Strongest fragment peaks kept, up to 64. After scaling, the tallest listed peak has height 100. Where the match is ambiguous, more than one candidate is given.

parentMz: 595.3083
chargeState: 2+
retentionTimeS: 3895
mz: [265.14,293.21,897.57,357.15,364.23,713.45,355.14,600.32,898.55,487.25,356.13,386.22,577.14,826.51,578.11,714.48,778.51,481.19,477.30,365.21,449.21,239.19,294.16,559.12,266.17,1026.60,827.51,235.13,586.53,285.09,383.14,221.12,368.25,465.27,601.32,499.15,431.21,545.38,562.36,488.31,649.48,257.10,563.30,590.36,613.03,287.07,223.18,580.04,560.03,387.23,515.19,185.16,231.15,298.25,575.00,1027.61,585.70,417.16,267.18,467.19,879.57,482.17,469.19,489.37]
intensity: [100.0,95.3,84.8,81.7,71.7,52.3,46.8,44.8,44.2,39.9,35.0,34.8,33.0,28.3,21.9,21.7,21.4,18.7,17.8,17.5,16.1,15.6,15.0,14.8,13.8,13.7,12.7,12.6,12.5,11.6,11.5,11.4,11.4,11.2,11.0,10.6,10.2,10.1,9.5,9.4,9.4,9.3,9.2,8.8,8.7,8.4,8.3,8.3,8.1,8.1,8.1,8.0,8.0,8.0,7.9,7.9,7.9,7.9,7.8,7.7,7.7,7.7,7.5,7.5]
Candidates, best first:
1. YEALLLTHET: 0.99
Chemical formula: C54H84N12O18 | Monoisotopic mass: 1188.6027 Da | Bond coverage: 7 of 9 | Measured neutral mass: 1188.602 Da | Order taken from the database: H8-T10
Fragment assignments: 231.15 (y2-H2O); 265.14 (a2); 293.21 (b2); 357.15 (y6^2); 364.23 (b3); 365.21 (b3 13C); 368.25 (y3-H2O); 386.22 (y3); 387.23 (y3 13C); 449.21 (a4 or y8^2); 469.19 (y4-H2O); 477.30 (b4); 487.25 (y4); 488.31 (y4 13C); 562.36 (a5); 586.53 (p-H2O^2); 590.36 (b5); 600.32 (y5); 601.32 (y5 13C); 713.45 (y6); 714.48 (y6 13C); 826.51 (y7); 827.51 (y7 13C); 879.57 (y8-H2O); 897.57 (y8); 898.55 (y8 13C); 1026.60 (y9); 1027.61 (y9 13C)

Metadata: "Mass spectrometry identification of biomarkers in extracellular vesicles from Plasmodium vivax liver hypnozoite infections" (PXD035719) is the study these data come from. Conditions of this sample: material: plasma extracellular vesicles. The enzyme used for digestion was trypsin. How were the spectra acquired? On Orbitrap Fusion Lumos, using HCD. Fragments were measured at unit resolution, so match them within 0.5 m/z.